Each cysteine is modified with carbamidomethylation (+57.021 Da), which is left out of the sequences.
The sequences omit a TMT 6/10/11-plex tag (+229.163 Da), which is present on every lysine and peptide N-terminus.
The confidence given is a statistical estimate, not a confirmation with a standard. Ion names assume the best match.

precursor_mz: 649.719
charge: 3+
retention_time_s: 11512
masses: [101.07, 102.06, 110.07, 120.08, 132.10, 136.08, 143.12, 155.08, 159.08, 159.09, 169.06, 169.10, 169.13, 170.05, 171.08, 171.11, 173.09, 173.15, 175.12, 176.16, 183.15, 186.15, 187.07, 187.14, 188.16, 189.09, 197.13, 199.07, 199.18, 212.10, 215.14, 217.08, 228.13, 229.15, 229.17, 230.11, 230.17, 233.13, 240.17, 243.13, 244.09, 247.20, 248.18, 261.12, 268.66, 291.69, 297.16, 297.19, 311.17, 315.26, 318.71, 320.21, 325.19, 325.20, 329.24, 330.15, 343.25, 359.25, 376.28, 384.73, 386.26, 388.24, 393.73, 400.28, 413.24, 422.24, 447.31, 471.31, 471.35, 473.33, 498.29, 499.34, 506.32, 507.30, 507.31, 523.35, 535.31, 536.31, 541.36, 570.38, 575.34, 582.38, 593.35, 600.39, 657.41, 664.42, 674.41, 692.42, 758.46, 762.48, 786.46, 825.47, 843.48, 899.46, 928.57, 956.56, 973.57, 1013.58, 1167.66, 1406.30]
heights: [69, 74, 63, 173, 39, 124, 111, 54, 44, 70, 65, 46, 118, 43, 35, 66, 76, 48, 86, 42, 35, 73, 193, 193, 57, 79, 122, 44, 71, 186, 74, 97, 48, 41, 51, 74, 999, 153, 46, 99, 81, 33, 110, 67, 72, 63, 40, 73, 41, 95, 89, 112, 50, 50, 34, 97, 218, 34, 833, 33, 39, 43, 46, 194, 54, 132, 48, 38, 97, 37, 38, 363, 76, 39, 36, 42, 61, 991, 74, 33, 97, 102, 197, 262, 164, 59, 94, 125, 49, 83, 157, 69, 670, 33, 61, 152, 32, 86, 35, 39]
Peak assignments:
Imm-E: 102.06
int GL-CO: 143.12
int AT-H2O: 155.08
int TG: 159.08
int GE-H2O: 169.06
int GL: 171.11
int AT: 173.09
int GE: 187.07
int TI-CO: 187.14
int TI-H2O: 197.13
int GAT-H2O: 212.10
int TI: 215.14
int GLG: 228.13
int GAT: 230.11
whole tag: 230.17
int GEG: 244.09
y_2++: 268.66
a_1: 315.26
y_3++: 325.20
b_1: 343.25
y_1-NH3: 359.25
y_1: 376.28
b_2: 400.28
a_3: 471.35
b_3: 499.34
y_2: 536.31
b_4-H2O: 582.38
b_4: 600.39
b_5: 657.41
a_6: 758.46
y_4: 762.48
b_6: 786.46
b_7-H2O: 825.47
b_7: 843.48
a_8: 928.57
b_8: 956.56
y_7-H2O: 973.57
b_9: 1013.58
b_11-H2O: 1167.66
Suggested sequence: LGVTGEGLGATILCK 99%
Mods: only the fixed ones
Formula: C80[13C]8H153N19[15N]2O25S
Calculated monoisotopic mass: 1946.1276 Da
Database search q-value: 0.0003

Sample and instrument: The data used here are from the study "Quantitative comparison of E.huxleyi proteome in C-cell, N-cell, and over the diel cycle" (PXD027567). The biological material was derived from Emiliania huxleyi. Protease used: trypsin. Measured on Q Exactive HF (HCD).